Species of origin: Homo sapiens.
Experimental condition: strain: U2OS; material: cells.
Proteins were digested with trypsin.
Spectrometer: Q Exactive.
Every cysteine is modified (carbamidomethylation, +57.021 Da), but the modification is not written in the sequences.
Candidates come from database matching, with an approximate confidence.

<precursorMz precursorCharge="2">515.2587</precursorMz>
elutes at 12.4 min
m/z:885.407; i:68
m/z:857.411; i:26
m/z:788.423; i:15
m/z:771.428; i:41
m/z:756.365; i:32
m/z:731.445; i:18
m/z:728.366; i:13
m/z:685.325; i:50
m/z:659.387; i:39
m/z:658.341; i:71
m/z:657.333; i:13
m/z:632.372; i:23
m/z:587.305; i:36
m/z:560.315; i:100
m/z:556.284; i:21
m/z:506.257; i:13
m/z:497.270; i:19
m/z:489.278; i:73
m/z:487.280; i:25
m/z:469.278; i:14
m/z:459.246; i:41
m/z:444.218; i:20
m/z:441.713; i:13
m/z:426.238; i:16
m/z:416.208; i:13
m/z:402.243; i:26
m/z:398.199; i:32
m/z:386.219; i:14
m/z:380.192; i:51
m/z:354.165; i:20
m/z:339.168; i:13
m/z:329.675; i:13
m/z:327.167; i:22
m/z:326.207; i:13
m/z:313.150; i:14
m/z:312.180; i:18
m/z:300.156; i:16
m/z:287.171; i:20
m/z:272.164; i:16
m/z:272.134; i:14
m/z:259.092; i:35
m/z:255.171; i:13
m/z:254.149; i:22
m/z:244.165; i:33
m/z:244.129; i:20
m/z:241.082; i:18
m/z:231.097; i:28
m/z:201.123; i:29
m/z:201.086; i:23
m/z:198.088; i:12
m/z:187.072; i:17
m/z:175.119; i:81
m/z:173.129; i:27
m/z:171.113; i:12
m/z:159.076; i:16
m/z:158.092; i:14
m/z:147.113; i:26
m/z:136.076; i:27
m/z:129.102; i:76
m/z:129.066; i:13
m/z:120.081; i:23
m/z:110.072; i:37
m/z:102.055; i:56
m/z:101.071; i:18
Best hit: EELAQFHR (confident)
Modifications: none | Calculated mass: 1028.5039 Da | Precursor mass error: -1.1 ppm | Matched intensity: 32% | Bond coverage: 6 of 7
Identified fragments:
immonium Q: 101.07
a1: 102.06
immonium H: 110.07
immonium F: 120.08
y1-NH3: 158.09
y1: 175.12
a2: 231.10
b2-H2O: 241.08
b2: 259.09
y2: 312.18
y5 2+: 329.68
b3-H2O: 354.17
y6 2+: 386.22
y3: 459.25
precursor-H2O 2+: 506.26
y4: 587.31
y5: 658.34
y6: 771.43